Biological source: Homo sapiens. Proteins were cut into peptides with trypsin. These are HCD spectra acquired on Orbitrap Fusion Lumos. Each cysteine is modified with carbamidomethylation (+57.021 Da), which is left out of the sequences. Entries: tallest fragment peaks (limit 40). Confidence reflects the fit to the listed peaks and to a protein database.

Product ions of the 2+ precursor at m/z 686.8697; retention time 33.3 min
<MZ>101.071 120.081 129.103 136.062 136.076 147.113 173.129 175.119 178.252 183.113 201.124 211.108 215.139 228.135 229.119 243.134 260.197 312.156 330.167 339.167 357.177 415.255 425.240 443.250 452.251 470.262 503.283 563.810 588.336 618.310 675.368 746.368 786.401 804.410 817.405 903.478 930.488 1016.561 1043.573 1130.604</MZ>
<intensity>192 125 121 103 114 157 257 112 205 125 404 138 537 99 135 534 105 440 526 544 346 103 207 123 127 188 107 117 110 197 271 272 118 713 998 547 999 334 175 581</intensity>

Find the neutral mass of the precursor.
1371.725 Da [(m/z − 1.00728) × 2].

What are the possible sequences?
LESILAQDQDLK
Probability: 0.99

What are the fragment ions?
930.49	y8
817.41	y7
1130.60	y10
215.14	a2
243.13	b2
330.17	b3
312.16	b3-H2O
201.12	internal SI
357.18	internal QDL
746.37	y6
173.13	internal SI-CO
425.24	b4-H2O
618.31	y5
101.07	Q immonium
1043.57	y9
147.11	y1
229.12	internal DL
183.11	internal SI-H2O
443.25	b4
129.10	y1-H2O
503.28	y4
260.20	y2
415.26	a4

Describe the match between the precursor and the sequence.
Theoretical m/z 686.8696; mass error +0.2 ppm.

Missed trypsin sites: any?
There are none.